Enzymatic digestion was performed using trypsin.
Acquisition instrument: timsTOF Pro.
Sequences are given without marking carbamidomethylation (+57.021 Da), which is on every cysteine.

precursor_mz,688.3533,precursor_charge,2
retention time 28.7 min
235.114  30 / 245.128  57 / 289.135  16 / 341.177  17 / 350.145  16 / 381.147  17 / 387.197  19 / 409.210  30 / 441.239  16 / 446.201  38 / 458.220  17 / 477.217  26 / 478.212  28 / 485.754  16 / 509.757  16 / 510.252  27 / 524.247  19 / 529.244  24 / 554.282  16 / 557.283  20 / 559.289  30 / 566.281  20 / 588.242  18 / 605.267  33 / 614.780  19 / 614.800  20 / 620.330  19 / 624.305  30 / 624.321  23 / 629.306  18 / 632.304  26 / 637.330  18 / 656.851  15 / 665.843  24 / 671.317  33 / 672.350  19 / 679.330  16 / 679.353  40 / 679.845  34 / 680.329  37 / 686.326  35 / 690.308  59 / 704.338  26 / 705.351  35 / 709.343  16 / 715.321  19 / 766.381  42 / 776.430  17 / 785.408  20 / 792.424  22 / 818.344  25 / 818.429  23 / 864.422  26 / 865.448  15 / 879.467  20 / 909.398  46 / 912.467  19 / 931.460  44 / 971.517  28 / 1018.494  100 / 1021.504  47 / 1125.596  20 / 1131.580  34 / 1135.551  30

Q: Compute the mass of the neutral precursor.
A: The neutral mass is 1374.692 Da, from (m/z − 1.00728) × 2.

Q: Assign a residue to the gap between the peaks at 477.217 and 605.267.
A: The spacing comes out at 128.050. That corresponds to glutamine (Q), residue mass 128.059.

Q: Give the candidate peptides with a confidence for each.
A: LMISNIVQHSPH
ID confidence: 99%

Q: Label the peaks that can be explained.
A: y4 = 477.217; y5 = 605.267; y6 = 704.338; y7++ = 409.210; y8 = 931.460; y9 = 1018.494; y9++ = 509.757; y10 = 1131.580; y10++ = 566.281; b2 = 245.128; b5 = 559.289; y2-H2O = 235.114; y5-NH3 = 588.242; y6-H2O = 686.326; y10-H2O++ = 557.283; precursor-H2O++ = 679.353; precursor-NH3++ = 679.845; MISN internal = 446.201

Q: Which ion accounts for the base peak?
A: What appears at m/z 1018.494 is y9, namely the last 9 residues (SNIVQHSPH), charge 1+.

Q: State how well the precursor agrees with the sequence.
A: The mass error is -11.4 ppm, as the calculated m/z is 688.3612.

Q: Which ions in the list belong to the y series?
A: y4, y5, y6, y7, y8, y9 and y10.